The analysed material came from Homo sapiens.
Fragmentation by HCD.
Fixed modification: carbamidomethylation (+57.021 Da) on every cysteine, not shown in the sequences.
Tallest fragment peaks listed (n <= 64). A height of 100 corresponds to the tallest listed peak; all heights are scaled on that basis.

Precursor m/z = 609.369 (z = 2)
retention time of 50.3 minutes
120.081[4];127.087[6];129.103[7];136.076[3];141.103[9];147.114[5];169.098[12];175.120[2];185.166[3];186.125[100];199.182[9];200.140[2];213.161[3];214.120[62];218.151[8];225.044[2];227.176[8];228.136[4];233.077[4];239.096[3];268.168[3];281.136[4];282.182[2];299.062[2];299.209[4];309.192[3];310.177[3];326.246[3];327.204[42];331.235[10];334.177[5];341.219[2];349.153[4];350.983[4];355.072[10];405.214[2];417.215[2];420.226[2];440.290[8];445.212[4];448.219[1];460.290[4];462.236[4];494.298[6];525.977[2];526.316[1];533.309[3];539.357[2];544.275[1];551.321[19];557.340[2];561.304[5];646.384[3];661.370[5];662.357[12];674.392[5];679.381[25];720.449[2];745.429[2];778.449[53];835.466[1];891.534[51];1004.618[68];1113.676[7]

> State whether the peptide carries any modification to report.
None.

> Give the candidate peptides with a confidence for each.
NVLLVQGYLAK (high)

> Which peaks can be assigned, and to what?
129.103: y1-18; 136.076: imm. Y; 147.114: y1; 185.166: int(VL-28); 186.125: a2; 199.182: int(LL-28); 200.140: y2-18; 213.161: int(VL); 214.120: b2; 218.151: y2; 227.176: int(LL); 228.136: int(VQ); 299.209: a3; 309.192: b3-18; 310.177: b3-17; 326.246: int(VLL); 327.204: b3; 331.235: y3; 334.177: int(GYL); 341.219: int(LVQ); 349.153: int(QGY); 405.214: int(GYLA); 440.290: b4; 448.219: int(VQGY); 462.236: int(QGYL); 494.298: y4; 539.357: b5; 551.321: y5; 662.357: y6-17; 679.381: y6; 778.449: y7; 891.534: y8; 1004.618: y9

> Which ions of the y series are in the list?
y1, y2, y3, y4, y5, y6, y7, y8 and y9.

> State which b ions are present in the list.
b2, b3, b4 and b5.

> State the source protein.
m7GpppN-mRNA hydrolase (DCP2, Q8IU60), residues 111 to 121.

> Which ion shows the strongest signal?
The annotation at m/z 186.125 is a2, which stands for the first 2 residues (NV), charge 1+, minus CO.